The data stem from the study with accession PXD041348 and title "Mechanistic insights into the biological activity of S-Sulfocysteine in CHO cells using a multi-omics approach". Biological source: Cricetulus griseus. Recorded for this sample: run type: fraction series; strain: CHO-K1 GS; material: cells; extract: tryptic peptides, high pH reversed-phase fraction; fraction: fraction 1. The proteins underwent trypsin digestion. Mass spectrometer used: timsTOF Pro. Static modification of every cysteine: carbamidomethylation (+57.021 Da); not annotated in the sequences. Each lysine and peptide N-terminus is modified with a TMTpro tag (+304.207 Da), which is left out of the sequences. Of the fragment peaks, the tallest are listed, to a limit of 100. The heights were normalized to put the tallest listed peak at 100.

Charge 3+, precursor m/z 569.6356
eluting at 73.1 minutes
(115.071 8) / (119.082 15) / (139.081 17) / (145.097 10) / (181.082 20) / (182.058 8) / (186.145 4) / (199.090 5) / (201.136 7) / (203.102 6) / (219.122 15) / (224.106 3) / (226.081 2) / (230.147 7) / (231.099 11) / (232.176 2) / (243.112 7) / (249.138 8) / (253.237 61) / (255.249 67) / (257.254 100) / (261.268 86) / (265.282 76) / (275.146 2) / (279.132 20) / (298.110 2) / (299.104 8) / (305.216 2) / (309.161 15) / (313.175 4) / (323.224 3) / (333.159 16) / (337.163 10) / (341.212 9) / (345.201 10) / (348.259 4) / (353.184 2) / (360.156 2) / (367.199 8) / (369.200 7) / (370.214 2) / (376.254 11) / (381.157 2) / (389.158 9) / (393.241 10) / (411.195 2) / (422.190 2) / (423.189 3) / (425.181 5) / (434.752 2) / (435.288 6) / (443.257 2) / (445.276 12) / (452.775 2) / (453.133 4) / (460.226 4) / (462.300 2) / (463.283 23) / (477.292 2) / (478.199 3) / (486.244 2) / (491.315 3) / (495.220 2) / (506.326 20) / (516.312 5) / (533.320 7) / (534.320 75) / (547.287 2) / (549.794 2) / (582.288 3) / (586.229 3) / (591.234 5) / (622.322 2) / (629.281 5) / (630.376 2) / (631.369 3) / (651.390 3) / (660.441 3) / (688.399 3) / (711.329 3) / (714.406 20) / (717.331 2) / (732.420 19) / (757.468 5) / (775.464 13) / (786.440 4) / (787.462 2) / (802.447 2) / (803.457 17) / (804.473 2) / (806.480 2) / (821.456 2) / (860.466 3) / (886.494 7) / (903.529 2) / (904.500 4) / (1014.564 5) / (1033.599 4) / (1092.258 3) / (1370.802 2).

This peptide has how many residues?
It contains 14 residues.

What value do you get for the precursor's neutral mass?
1705.885 Da. Working: subtract the proton mass 1.00728 from the m/z, then multiply by 3.

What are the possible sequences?
ASAPTATQTEALQN [99%]

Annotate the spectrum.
{"whole tag": 305.22, "a1": 348.26, "b1": 376.25, "a2": 435.29, "b2-H2O": 445.28, "b2": 463.28, "a3": 506.33, "b3-H2O": 516.31, "b3": 534.32, "b4": 631.37, "b5-H2O": 714.41, "b5": 732.42, "a6": 775.46, "b6": 803.46, "b7-H2O": 886.49, "b7": 904.50}

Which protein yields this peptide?
Pyridoxal-dependent decarboxylase domain-containing protein 1 (H671_1g2072, A0A061IPF9), residues 755 to 768; it is shared, with other genes numbering 3.